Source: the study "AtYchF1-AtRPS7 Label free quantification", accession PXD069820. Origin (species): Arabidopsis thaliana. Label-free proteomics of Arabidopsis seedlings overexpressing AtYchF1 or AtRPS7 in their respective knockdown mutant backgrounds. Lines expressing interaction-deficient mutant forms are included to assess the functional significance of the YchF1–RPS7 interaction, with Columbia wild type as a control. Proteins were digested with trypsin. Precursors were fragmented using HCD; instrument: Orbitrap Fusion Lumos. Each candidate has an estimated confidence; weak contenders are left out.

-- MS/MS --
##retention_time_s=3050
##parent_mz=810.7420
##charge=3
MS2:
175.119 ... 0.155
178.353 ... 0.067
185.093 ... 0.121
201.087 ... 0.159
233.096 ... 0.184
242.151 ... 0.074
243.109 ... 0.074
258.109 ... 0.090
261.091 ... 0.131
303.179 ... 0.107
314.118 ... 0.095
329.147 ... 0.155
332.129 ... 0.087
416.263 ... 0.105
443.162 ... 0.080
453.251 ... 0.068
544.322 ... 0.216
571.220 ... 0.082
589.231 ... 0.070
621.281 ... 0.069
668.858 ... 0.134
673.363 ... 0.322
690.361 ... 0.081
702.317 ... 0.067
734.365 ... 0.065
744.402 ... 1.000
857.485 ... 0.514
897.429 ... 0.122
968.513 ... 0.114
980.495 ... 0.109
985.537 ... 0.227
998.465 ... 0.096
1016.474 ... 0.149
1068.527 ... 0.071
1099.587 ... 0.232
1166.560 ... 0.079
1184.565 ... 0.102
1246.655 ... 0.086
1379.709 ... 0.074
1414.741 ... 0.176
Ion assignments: 175.119 -> y1, 201.087 -> int(AE), 233.096 -> a2, 242.151 -> int(QI), 243.109 -> int(NQ), 258.109 -> int(EQ), 261.091 -> b2, 303.179 -> y2, 314.118 -> b3-H2O, 329.147 -> int(AEQ), 332.129 -> b3, 416.263 -> y3, 443.162 -> b4-H2O, 544.322 -> y4, 571.220 -> b5-H2O, 589.231 -> b5, 673.363 -> y5, 702.317 -> b6, 744.402 -> y6, 857.485 -> y7, 968.513 -> y8-NH3, 985.537 -> y8, 998.465 -> b9-H2O, 1016.474 -> b9, 1099.587 -> y9, 1166.560 -> b11-H2O, 1184.565 -> b11, 1246.655 -> y10, 1414.741 -> y12
Peptide call: EMAEQIAKDPAFNQLAEQLQR
Posterior probability: 99%
PTMs: none
Formula: C104H168N30O35S
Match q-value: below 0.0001
Stretches of unproven order: E1-M2, E4-Q5, A7-D9, P10-A11